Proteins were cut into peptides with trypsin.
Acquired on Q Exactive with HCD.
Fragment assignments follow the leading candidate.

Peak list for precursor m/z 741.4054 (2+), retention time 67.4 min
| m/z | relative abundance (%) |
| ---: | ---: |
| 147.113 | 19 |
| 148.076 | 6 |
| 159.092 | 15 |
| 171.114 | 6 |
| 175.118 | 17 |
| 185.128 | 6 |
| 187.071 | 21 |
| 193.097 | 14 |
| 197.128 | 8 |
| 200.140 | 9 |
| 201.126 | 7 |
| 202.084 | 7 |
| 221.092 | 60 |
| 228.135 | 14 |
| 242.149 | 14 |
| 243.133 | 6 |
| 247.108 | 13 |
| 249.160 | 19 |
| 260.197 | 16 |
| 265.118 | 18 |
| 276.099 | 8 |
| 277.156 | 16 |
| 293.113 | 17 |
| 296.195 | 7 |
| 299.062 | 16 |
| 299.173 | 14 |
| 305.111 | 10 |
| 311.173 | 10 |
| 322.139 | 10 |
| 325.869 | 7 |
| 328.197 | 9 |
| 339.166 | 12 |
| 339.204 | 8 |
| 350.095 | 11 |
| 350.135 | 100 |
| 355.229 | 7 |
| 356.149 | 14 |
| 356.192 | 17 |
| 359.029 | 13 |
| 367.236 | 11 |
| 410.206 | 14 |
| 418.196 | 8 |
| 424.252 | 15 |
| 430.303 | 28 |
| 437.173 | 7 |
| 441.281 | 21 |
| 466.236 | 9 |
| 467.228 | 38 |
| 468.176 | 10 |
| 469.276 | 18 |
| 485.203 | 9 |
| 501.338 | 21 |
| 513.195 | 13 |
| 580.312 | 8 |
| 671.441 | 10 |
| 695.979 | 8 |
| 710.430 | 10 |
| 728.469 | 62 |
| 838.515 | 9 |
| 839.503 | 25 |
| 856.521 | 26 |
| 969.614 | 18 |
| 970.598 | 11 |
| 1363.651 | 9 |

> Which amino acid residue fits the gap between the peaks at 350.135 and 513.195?
The spacing of 163.060 matches tyrosine (Y), whose residue mass is 163.063.

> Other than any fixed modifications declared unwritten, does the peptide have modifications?
None.

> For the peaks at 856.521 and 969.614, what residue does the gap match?
Here the gap is 113.093, a match for leucine or isoleucine (L/I) with its residue mass of 113.084.

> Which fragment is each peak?
147.11: y1, 171.11: internal GL, 185.13: internal LA, 187.07: internal GE, 193.10: a2, 221.09: b2, 228.14: internal GGL, 242.15: internal LQ, 249.16: internal YL-CO, 260.20: y2, 265.12: internal EY-CO, 277.16: internal YL, 293.11: internal EY, 299.17: internal LQG, 322.14: a3, 350.14: b3, 356.19: internal LQGG, 430.30: y4, 485.20: a4, 501.34: y5, 513.20: b4, 671.44: y7, 728.47: y8, 839.50: y9-NH3, 856.52: y9, 969.61: y10

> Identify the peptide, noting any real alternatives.
YGEYLQGGLAGLIK
Confidence: secure, 99%
Could also be: -